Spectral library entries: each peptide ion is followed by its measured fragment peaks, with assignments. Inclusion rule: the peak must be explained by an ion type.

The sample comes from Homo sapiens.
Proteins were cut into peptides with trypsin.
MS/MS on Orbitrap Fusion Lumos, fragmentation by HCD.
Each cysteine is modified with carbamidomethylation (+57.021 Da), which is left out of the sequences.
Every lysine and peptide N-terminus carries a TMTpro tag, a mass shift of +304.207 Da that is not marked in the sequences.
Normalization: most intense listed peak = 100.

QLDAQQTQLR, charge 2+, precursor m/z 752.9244
-----
158.092 4 y1-NH3
175.119 24 y1
271.176 6 y2-NH3
288.202 5 y2
305.214 12 whole tag
405.278 7 a1
416.262 4 y3
433.273 31 b1
517.309 7 y4
546.357 7 b2
645.368 4 y5
661.384 41 b3
732.421 14 b4
743.919 11 precursor-H2O++
744.411 15 precursor-NH3++
773.425 7 y6
844.463 100 y7
860.480 18 b5
959.490 19 y8
988.539 10 b6
1072.574 32 y9
1089.588 5 b7
1200.629 10 b8-NH3
1217.645 5 b8
-----
How sure: secure, 99%

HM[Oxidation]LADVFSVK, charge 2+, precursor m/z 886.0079
-----
305.214 36 whole tag
414.278 70 a1
442.273 82 b1
451.320 100 y1
525.310 19 b2-CH4SO
550.388 34 y2
589.309 22 b2
637.420 48 y3
638.393 16 b3-CH4SO
702.397 16 b3
709.432 18 b4-CH4SO
773.434 14 b4
784.488 47 y4
824.458 50 b5-CH4SO
854.007 50 precursor-CH4SO++
883.557 42 y5
888.456 26 b5
889.459 26 b5 M+1
923.527 21 b6-CH4SO
987.524 15 b6
998.584 21 y6
1069.620 22 y7
1265.742 18 y9-CH4SO
-----
How sure: secure, 99%

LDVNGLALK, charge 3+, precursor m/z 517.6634
-----
172.071 4 int NG
214.118 3 int VN
282.706 3 y2++
305.214 5 whole tag
418.299 10 b1
451.320 80 y1
533.325 45 b2
564.404 52 y2
632.394 35 b3
635.441 45 y3
746.436 13 b4
785.447 7 b5-H2O
803.458 100 b5
888.547 4 a6
899.515 4 b6-NH3
916.541 8 b6
987.579 8 b7
-----
How sure: secure, 99%

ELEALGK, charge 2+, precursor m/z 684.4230
-----
305.214 39 whole tag
434.257 79 b1
451.321 39 y1
508.342 89 y2
547.342 39 b2
621.426 56 y3
648.390 12 a3
675.418 10 precursor-H2O++
676.384 87 b3
692.463 63 y4
747.421 100 b4
821.505 32 y5
832.510 14 a5
860.505 90 b5
917.527 33 b6
934.588 50 y6
-----
How sure: secure, 99%